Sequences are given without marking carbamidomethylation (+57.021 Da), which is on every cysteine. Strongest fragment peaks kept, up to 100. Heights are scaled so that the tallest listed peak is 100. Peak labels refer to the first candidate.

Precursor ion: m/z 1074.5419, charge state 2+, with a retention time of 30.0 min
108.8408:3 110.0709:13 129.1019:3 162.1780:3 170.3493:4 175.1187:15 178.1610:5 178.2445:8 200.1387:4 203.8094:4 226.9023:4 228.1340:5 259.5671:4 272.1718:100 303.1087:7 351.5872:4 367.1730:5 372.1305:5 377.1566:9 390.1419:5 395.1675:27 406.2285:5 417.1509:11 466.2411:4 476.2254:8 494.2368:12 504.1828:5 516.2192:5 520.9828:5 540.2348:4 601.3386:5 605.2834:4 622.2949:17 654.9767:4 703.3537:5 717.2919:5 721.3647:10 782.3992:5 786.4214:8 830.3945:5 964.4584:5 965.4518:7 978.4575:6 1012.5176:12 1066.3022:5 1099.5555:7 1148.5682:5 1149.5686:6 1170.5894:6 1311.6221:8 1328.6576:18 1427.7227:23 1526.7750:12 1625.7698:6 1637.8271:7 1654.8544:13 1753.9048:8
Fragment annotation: 175.1187 (y1), 601.3386 (y5), 786.4214 (y8), 1012.5176 (y10), 1099.5555 (y11), 1170.5894 (y12), 1328.6576 (y14), 1427.7227 (y15), 1654.8544 (y17), 1753.9048 (y18), 395.1675 (b4), 494.2368 (b5), 622.2949 (b6), 721.3647 (b7), 1311.6221 (y14-NH3), 1637.8271 (y17-NH3), 377.1566 (b4-H2O), 476.2254 (b5-H2O), 703.3537 (b7-H2O), 367.1730 (a4), 466.2411 (a5), 200.1387 (int(VQ-CO)), 228.1340 (int(VQ)), 110.0709 (Imm-H)
Proposed peptide: [Acetyl]-AGSHVQVVGTASPEGGAALNQR
Certainty: 85%
Alternatives: none of these 15%
Calculated monoisotopic mass: 2147.0719 Da
Error: -1.3 ppm
Intensity explained: 48%
Backbone bonds with an ion: 11 of 21
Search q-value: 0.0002
Order taken from the database: A1-H4, G9-T10, P13-E14, G15-A17, A18-Q21

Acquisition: Sample: Prevotella intermedia ATCC 25611 = DSM 20706. Sample details: strain: ATCC 25611; medium: brain-heart infusion and tryptic soy broth with hemin, vitamin K and cysteine; time: 24 h growth. The protease used was trypsin. Tandem mass spectra were obtained on Orbitrap Fusion Lumos.